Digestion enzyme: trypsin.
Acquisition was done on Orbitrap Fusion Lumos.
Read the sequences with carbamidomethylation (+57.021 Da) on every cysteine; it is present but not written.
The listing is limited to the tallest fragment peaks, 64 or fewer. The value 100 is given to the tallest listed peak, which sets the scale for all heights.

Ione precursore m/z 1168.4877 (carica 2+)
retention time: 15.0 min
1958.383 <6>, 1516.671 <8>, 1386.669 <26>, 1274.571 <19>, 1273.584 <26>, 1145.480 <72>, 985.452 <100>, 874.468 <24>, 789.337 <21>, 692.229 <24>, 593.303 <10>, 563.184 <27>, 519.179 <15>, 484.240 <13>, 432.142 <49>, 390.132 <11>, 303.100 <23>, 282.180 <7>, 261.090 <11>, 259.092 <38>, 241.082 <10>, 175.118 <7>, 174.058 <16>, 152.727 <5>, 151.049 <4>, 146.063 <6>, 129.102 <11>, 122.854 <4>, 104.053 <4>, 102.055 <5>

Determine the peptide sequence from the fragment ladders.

The precursor appears at m/z 1168.4877 with charge 2+; its neutral mass is 2334.961 Da.

y series, read from the C-terminus, beginning at water plus a proton (19.018):
y1 175.118: +156.100 = R
y(n) 789.337: +614.219 = a gap of unknown composition
y(n) 985.452: +196.115 = a gap that could be P + V
y(n) 1145.480: +160.028 = C(+57.02)
y(n) 1273.584: +128.104 = K
y(n) 1386.669: +113.085 = L/I
Spacing between the final y ion and MH+: 949.30 = a gap of unknown composition

The b series goes from the N-terminus, and its starting value is a proton (1.007):
b1 174.058: +173.051 = M with the terminal +42.01
b2 303.100: +129.042 = E
b3 432.142: +129.042 = E
b4 563.184: +131.042 = M
b5 692.229: +129.045 = E

Between the cleavages of b 692.229 and y 1386.669, by the precursor mass: 258.08 = maybe E + E

Putting the steps together: (+42.01)-MEEME{258.08}LKC{196.115}{614.219}R. This is not a full sequence. Each L may be isoleucine.

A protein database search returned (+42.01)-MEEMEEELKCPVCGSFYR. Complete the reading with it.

EE weighs 258.085, for the gap of 258.08.
PV weighs 196.121, for the gap of 196.115.
C(+57.02)GSFY weighs 614.216, for the gap of 614.219.
The whole peptide comes to 2334.963 Da, against 2334.961 measured.

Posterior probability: 0.99
Ion assignments:
102.055  imm E
104.053  imm M
146.063  a1
174.058  b1
175.118  y1
241.082  internal-EE-H2O
259.092  internal-EE
261.090  internal-EM
303.100  b2
390.132  internal-EEM
432.142  b3
563.184  b4
692.229  b5
789.337  y6
985.452  y8
1145.480  y9
1273.584  y10
1386.669  y11